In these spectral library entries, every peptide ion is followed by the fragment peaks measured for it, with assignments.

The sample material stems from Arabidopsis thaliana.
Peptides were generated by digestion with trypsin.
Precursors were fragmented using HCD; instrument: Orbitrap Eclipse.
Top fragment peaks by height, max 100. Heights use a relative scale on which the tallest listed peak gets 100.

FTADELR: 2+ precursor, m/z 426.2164
74.060   5 imm(T)
84.080   5
86.096   44 imm(L/I)
96.186   4
110.071   5
112.086   10 imm(R-17)
116.070   4
120.080   100 imm(F)
129.102   6
136.075   6
155.082   6
158.092   12 y1-17
159.091   5
169.133   16
175.118   31 y1
176.107   28
181.629   6
187.070   4 AD internal
191.117   6
199.180   10
217.137   6
221.128   24 a2
231.111   20 b2-18
245.123   7
249.123   7 b2
262.152   4
288.203   15 y2
313.156   7
348.190   5
349.149   6
375.235   9
377.890   4
395.712   5
399.715   5
408.716   46
417.245   11 y3
417.721   51
476.283   22
532.270   10 y4
603.310   45 y5
608.307   10
622.319   7
626.307   5
651.342   4
660.330   6
679.346   5
704.354   25 y6
739.336   7
ID confidence: 99%

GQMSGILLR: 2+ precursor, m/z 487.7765
84.044   5 imm(Q-17)
86.096   8 imm(L/I)
104.053   8 imm(M)
120.081   3
124.039   2
129.066   19
141.066   9
152.034   11
158.092   6 a2
167.081   2
169.061   47 b2-17
169.134   1
175.119   19 y1
186.087   84 b2
191.085   3 MS-28 internal
199.181   2 IL-28 internal
219.080   3 MS internal
224.103   8
227.175   2 IL internal
243.080   2
243.145   1
258.091   1 MSG-18 internal
258.145   4 SGI internal
271.177   4 y2-17
272.107   2
276.101   2 MSG internal
282.092   1
284.197   1 GIL internal
288.203   9 y2
293.126   1
300.102   2 b3-17
311.136   1
317.128   4 b3
330.111   1
341.128   1
359.138   2
361.192   2
369.123   3
371.230   4 SGIL internal
384.261   4 y3-17
387.134   3 b4-17
389.186   3 MSGI internal
401.288   20 y3
450.261   4 y8-18^2
461.251   1
461.746   3
470.259   3
472.223   1
484.319   1
485.285   1
502.271   2
514.371   7 y4
571.393   38 y5
640.414   3 y6-18
641.405   2
658.425   88 y6
668.408   1
761.435   1
763.395   1
771.452   4 y7-18
789.464   100 y7
900.492   1 y8-17
ID confidence: 99%

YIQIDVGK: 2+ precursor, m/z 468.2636
77.618   5
84.044   10 imm(Q-17)
84.080   8 imm(K-17)
86.096   65 imm(L/I)
94.424   5
95.378   5
101.070   11 imm(Q)
104.053   5
110.071   8
120.081   8
129.102   11 y1-18
136.075   100 imm(Y)
141.608   6
147.112   10 y1
169.133   10
175.118   6
187.145   8
197.129   8
204.134   17 y2
214.118   6
242.149   6 IQ internal
249.160   73 a2
272.136   11
272.169   7
277.156   9 b2
303.202   27 y3
311.173   7
357.175   11 QID internal
418.231   14 y4
451.221   8
456.246   6 QIDV internal
506.272   12
531.313   13 y5
597.217   6
614.288   10
621.301   12
641.363   9 y6-18
642.348   32 y6-17
643.341   8
659.371   25 y6
685.326   18
772.453   6 y7
ID confidence: 99%

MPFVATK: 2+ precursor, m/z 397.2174
72.081   13 imm(V)
74.060   2 imm(T)
84.081   13 imm(K-17)
86.096   1
100.112   2
101.107   1 imm(K)
104.053   100 imm(M)
120.081   10 imm(F)
129.102   17 y1-18
130.086   11 y1-17
143.118   8 VA-28 internal
145.097   1 AT-28 internal
147.113   18 y1
171.113   6 VA internal
173.092   3 AT internal
175.119   3
181.097   4
181.628   1
201.105   6 a2
217.110   2
217.133   29 PF-28 internal
219.149   8 FV-28 internal
221.128   2
229.101   2 b2
230.150   6 y2-18
231.113   1
245.128   40 PF internal
247.144   9 FV internal
248.160   22 y2
249.124   1
262.151   2
272.160   2 VAT internal
283.175   1
301.187   5 y3-18
316.165   2
316.203   1
318.182   4 FVA internal
319.197   31 y3
322.694   1 y6-18^2
328.167   1
331.697   39 y6^2
344.197   25 PFV internal
373.216   2
375.235   4
376.169   3 b3
387.239   4
399.202   1
400.255   4 y4-18
401.217   2
415.234   15 PFVA internal
418.266   27 y4
419.218   1
470.275   1
471.261   1
488.289   2
498.272   6
516.283   4 PFVAT internal
522.302   5
534.290   1
547.326   3 y5-18
565.334   34 y5
599.319   2
623.351   8
644.378   3 y6-18
662.386   34 y6
676.377   2
694.388   4
ID confidence: 99%

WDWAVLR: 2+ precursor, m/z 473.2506
86.096   13 imm(L/I)
89.059   19
103.039   8
104.181   10
110.535   8
130.065   47
132.080   18
133.085   22
159.091   100 imm(W)
162.871   8
170.059   12
175.118   27 y1
181.626   17
213.561   8
273.137   10
285.087   34
302.114   19 b2
358.498   8
387.269   20 y3
393.226   19
415.174   12
443.168   16
450.740   29
458.308   73 y4
459.305   12
467.417   9
485.123   8
524.072   8
578.528   9
644.387   70 y5
759.413   45 y6
ID confidence: 99%